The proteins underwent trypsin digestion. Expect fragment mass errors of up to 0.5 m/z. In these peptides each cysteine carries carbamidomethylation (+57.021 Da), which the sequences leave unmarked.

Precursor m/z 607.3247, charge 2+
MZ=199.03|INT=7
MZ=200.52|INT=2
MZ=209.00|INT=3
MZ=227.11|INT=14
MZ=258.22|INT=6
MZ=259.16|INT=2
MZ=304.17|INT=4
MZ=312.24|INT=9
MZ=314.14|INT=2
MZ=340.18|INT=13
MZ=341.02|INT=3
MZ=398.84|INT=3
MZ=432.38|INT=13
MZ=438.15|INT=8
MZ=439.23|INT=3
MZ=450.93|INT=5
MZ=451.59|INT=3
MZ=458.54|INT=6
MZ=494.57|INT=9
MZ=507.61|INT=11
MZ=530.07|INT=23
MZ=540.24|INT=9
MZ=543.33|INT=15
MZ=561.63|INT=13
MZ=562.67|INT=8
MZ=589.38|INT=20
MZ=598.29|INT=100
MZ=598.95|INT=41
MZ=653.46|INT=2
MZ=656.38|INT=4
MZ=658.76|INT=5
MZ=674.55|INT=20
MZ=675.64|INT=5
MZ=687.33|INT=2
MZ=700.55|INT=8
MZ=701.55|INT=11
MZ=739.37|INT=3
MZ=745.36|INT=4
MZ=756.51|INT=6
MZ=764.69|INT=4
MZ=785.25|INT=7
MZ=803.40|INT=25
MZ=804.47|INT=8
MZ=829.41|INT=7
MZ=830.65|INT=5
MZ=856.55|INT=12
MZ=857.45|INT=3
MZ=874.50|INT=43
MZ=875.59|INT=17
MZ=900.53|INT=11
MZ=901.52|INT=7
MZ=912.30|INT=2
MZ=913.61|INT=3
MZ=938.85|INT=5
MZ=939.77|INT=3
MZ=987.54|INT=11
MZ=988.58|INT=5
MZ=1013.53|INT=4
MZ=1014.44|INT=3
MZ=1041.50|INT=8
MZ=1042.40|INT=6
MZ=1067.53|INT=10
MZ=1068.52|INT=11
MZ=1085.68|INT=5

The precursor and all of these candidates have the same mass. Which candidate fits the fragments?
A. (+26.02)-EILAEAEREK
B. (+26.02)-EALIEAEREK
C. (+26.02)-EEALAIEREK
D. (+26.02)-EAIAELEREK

D, sequence (+26.02)-EAIAELEREK. The b and y ion matches total 6 for A, 12 for B, 9 for C and 15 for D.

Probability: 90%
Labelled peaks:
a2 199.03
b2-H2O 209.00
b2 227.11
y2-H2O 258.22
a3 312.24
b3 340.18
y3 432.38
y8++ 494.57
y9++ 530.07
b5 540.24
y4-H2O 543.33
precursor-H2O++ 598.29
b6 653.46
y5-H2O 656.38
y5 674.55
y5 isotope 675.64
y6 803.40
y6 isotope 804.47
y7-H2O 856.55
y7 874.50
y7 isotope 875.59
y8 987.54
y8 isotope 988.58
y9-NH3 1041.50
y9-NH3 isotope 1042.40
b9 1067.53